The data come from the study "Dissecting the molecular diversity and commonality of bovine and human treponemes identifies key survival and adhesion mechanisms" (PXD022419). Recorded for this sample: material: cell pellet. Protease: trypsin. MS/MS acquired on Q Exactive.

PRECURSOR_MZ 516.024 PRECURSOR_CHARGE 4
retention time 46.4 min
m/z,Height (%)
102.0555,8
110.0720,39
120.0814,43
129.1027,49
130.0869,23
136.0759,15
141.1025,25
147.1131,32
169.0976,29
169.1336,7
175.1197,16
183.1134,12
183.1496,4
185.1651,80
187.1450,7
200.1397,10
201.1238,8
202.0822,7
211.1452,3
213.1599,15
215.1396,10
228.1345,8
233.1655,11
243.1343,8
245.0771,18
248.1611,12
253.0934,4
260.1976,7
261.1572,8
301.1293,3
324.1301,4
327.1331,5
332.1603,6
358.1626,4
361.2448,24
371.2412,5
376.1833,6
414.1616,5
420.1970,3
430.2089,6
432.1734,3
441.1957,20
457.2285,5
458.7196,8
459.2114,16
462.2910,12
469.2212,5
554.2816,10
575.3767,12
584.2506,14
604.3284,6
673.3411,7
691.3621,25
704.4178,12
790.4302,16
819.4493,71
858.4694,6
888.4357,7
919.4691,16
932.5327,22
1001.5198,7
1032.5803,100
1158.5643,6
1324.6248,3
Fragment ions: 147.1131 [y1 +K], 260.1976 [y2 +I], 361.2448 [y3 +T], 604.3284 [y5 +NE], 691.3621 [y6 +S], 790.4302 [y7 +V], 919.4691 [y8 +E], 211.1452 [b2 +LP], 129.1027 [y1-H2O], 130.0869 [y1-NH3], 183.1496 [a2], 332.1603 [PAY internal], 432.1734 [SNET internal], 469.2212 [PAYH internal], 584.2506 [PAYHD internal], 102.0555 [immonium E], 110.0720 [immonium H], 120.0814 [immonium F], 136.0759 [immonium Y]
Possible identities:
1. LPAYHDGKFIEVSNETIK	90%
Modifications: none | Theoretical neutral mass: 2060.0579 Da | Cleavages seen: 8 of 17 | Precursor neutral mass: 2060.067 Da | Order taken from the database: L1-P2, A3-I10, N14-E15
Likely also present: VLDELTLTK (2+), giving 213.1599 [b2], 248.1611 [y2], 457.2285 [b4], 462.2910 [y4], 575.3767 [y5], 704.4178 [y6], 819.4493 [y7], 932.5327 [y8]